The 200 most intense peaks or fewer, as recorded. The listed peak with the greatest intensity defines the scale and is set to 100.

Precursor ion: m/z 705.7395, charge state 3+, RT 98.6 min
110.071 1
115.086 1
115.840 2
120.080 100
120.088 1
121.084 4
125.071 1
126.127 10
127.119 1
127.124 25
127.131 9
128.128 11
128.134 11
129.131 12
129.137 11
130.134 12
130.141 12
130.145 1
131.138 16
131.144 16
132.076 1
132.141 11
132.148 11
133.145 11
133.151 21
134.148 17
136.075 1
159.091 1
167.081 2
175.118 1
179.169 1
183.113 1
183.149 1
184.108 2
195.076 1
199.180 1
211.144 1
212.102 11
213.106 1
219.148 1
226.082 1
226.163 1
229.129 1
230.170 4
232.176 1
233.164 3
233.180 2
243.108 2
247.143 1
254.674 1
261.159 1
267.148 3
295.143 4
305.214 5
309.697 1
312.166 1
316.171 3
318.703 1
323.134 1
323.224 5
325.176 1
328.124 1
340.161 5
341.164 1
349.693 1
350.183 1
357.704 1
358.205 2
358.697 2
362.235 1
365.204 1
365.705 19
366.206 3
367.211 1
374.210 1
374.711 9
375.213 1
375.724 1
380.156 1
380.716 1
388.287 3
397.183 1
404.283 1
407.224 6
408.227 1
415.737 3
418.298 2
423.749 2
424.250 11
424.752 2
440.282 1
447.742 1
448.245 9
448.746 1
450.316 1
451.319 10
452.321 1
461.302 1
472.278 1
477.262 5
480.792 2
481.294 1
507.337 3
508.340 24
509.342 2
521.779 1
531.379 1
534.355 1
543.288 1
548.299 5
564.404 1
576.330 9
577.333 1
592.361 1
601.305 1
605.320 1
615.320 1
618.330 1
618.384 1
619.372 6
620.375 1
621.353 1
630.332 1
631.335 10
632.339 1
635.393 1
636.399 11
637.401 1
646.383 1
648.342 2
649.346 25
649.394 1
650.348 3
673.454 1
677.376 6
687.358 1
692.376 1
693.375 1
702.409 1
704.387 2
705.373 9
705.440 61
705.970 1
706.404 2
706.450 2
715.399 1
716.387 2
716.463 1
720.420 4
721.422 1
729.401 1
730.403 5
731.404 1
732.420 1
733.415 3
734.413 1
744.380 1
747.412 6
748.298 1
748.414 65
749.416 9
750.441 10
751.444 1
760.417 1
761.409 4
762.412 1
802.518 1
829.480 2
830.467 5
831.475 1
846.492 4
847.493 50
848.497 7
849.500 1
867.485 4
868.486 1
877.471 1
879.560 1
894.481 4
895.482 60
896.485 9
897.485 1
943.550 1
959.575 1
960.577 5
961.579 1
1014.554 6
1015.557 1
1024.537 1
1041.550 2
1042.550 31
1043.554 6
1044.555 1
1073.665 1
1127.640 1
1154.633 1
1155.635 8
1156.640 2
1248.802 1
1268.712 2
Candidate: [+304.2071]-GDATVFFILPNQGK[+304.2071] (confidence 99%)
PTMs: a TMTpro tag on the N-terminus and a TMTpro tag on K14; Elemental formula: C86[13C]14H157N19[15N]4O26; Mass error: -2.6 ppm; Backbone bonds with an ion: 13 of 13; From protein: Kallistatin (SERPINA4, P29622)
Fragment assignments: 120.08 immonium F, 121.08 immonium F isotope, 126.13 reporter, 127.12 reporter, 127.12 reporter, 127.13 reporter, 128.13 reporter, 128.13 reporter, 129.13 reporter, 129.14 reporter, 130.13 reporter, 130.14 reporter, 130.15 reporter, 131.14 reporter, 131.14 reporter, 132.14 reporter, 132.15 reporter, 133.15 reporter, 133.15 reporter, 134.15 reporter, 183.15 int. LP-CO, 184.11 int. PN-CO, 211.14 int. LP, 212.10 int. PN, 213.11 int. PN isotope, 219.15 int. VF-CO, 226.16 y1++, 233.16 int. FI-CO, 243.11 int. NQ, 247.14 int. VF, 254.67 y2++, 261.16 int. FI, 267.15 int. FF-CO, 295.14 int. FF, 305.21 cleaved tag, 318.70 y3++, 340.16 int. PNQ, 341.16 int. PNQ isotope, 362.24 b1, 375.72 y4++, 397.18 int. PNQG, 408.23 int. FFI, 415.74 y5-NH3++, 424.25 y5++, 424.75 y5++ isotope, 451.32 y1, 452.32 y1 isotope, 472.28 y6-NH3++, 477.26 b2, 480.79 y6++, 481.29 y6++ isotope, 508.34 y2, 509.34 y2 isotope, 548.30 b3, 618.38 y3-H2O, 619.37 y3-NH3, 620.38 y3-NH3 isotope, 621.35 a4, 631.34 b4-H2O, 632.34 b4-H2O isotope, 636.40 y3, 637.40 y3 isotope, 649.35 b4, 650.35 b4 isotope, 720.42 a5, 721.42 a5 isotope, 730.40 b5-H2O, 731.40 b5-H2O isotope, 733.42 y4-NH3, 734.41 y4-NH3 isotope, 748.41 b5, 749.42 b5 isotope, 750.44 y4, 751.44 y4 isotope, 830.47 y5-NH3, 831.48 y5-NH3 isotope, 847.49 y5, 848.50 y5 isotope, 849.50 y5 2nd isotope, 867.49 a6, 868.49 a6 isotope, 877.47 b6-H2O, 895.48 b6, 896.49 b6 isotope, 897.49 b6 2nd isotope, 943.55 y6-NH3, 960.58 y6, 961.58 y6 isotope, 1014.55 a7, 1015.56 a7 isotope, 1024.54 b7-H2O, 1042.55 b7, 1043.55 b7 isotope, 1044.56 b7 2nd isotope, 1073.67 y7, 1127.64 a8, 1155.64 b8, 1156.64 b8 isotope, 1268.71 b9

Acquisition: The origin of the sample is Homo sapiens. Protein cleavage by trypsin. Tandem mass spectra were obtained on Orbitrap Exploris 480 by means of HCD fragmentation.